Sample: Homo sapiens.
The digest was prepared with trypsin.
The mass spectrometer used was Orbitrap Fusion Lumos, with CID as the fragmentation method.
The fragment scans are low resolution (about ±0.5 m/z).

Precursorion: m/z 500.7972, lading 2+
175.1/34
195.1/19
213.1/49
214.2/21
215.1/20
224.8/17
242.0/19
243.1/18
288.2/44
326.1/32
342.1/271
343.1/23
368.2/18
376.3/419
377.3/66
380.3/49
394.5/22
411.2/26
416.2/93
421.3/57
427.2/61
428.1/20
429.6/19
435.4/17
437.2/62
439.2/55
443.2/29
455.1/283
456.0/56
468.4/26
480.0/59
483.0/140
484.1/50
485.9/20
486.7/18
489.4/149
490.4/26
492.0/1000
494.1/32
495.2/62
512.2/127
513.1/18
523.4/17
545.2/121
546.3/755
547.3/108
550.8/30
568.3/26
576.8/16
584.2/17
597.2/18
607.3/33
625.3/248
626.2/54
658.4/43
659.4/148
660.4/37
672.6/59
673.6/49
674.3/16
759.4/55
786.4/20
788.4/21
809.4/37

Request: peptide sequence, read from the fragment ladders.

In neutral form, the 2+ precursor at m/z 500.7972 has a mass of 999.580 Da.

The y ions, taken from the C-terminus, build up from water plus a proton (19.018):
y1 376.3: +357.3 = K(+229.16)
y2 489.4: +113.1 = L/I
y3 546.3: +56.9 = G
y4 659.4: +113.1 = L/I
y5 788.4: +129.0 = E
The whole peptide (MH+) lies 212.2 above the last y ion, matching a gap, perhaps D + P, or L/I + V

b ions read from the N-terminal end; the starting point is a proton (1.007):
b2 213.1: +212.1 = a gap, perhaps D + P, or L/I + V
b3 342.1: +129.0 = E
b4 455.1: +113.0 = L/I
b5 512.2: +57.1 = G
b6 625.3: +113.1 = L/I
Taking water and the last b ion from MH+ leaves 357.3 = K(+229.16)

Sequence with mass gaps: [212.1]ELGLK(tmt). Leu and Ile weigh the same, so both are written L.

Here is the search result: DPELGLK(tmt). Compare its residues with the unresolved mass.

The gap of 212.1 is DP, calculated 212.080.
The peptide's calculated mass is 999.580 Da.

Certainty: 99%
Peak labels:
ion	m/z
y1	376.3
y2	489.4
y3	546.3
y4	659.4
y5	788.4
y6++	443.2
b2	213.1
b3	342.1
b4	455.1
b5	512.2
b6	625.3
b4-H2O	437.2
b6-H2O	607.3
a4	427.2
p-H2O++	492.0
y1 iso1	377.3
b4 iso1	456.0
y2 iso1	490.4
b5 iso1	513.1
y3 iso1	547.3
b6 iso1	626.2
y4 iso1	660.4